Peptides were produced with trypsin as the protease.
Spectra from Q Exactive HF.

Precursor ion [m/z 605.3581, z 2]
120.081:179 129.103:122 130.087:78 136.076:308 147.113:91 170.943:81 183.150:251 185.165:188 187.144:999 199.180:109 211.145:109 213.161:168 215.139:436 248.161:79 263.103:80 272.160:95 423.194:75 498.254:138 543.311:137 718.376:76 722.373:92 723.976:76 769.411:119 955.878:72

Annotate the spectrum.
a2 187.144 | b2 215.139 | imm. Y 136.076 | y4 498.254 | y1-18 129.103 | y7 769.411 | int. LSA 272.160 | y1 147.113 | y2 248.161 | y1-17 130.087

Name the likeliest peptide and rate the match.
- TLLLSALSYTK (almost certain)

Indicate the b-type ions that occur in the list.
b2.

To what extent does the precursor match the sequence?
The calculated m/z equals 605.3581; accordingly, the error equals 0.0 ppm.

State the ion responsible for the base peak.
The peak at m/z 187.144 is assigned to a2, which represents the first 2 residues (TL), charge 1+, minus CO.

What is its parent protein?
DNA-binding transcriptional regulator NtrC (glnG, B4EZI6, Proteus mirabilis), residues 434 to 444.